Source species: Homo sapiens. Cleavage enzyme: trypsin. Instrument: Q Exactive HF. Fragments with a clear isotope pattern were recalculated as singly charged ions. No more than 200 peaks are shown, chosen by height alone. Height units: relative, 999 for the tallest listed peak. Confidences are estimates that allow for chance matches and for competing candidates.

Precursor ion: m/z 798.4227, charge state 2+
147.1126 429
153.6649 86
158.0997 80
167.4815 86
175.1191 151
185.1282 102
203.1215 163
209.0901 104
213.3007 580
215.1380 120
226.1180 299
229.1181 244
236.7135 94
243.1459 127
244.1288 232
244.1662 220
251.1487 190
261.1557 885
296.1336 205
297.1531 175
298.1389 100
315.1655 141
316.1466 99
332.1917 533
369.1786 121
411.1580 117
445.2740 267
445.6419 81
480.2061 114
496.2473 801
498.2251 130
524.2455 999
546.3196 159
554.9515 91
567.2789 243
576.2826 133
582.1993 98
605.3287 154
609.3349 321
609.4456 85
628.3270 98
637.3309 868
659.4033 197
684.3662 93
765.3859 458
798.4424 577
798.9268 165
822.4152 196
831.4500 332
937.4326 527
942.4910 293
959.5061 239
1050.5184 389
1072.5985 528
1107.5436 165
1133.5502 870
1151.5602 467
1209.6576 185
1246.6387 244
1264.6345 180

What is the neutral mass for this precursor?
The expression (m/z − 1.00728) × 2 evaluates to 1594.831 Da.

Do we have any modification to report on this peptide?
No reportable modification.

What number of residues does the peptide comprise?
The peptide has 15 residues.

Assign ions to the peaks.
147.1126 [y1], 261.1557 [y2], 332.1917 [y3], 445.2740 [y4], 546.3196 [y5], 659.4033 [y6], 831.4500 [y8], 959.5061 [y9], 1072.5985 [y10], 1209.6576 [y11], 605.3287 [y11^2], 684.3662 [y13^2], 229.1181 [b2], 316.1466 [b3], 524.2455 [b5], 637.3309 [b6], 765.3859 [b7], 822.4152 [b8], 937.4326 [b9], 1050.5184 [b10], 1151.5602 [b11], 576.2826 [b11^2], 1264.6345 [b12], 243.1459 [y2-H2O], 244.1288 [y2-NH3], 315.1655 [y3-NH3], 942.4910 [y9-NH3], 298.1389 [b3-H2O], 369.1786 [b4-H2O], 1133.5502 [b11-H2O], 567.2789 [b11-H2O^2], 1246.6387 [b12-H2O], 496.2473 [a5], 609.3349 [a6], 185.1282 [int LA], 215.1380 [int LT], 251.1487 [int HL], 296.1336 [int SAH], 411.1580 [int DSAH]

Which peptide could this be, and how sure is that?
LDSAHLQGDLTLANK [99%]

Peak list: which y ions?
y1, y2, y3, y4, y5, y6, y8, y9, y10, y11 and y13.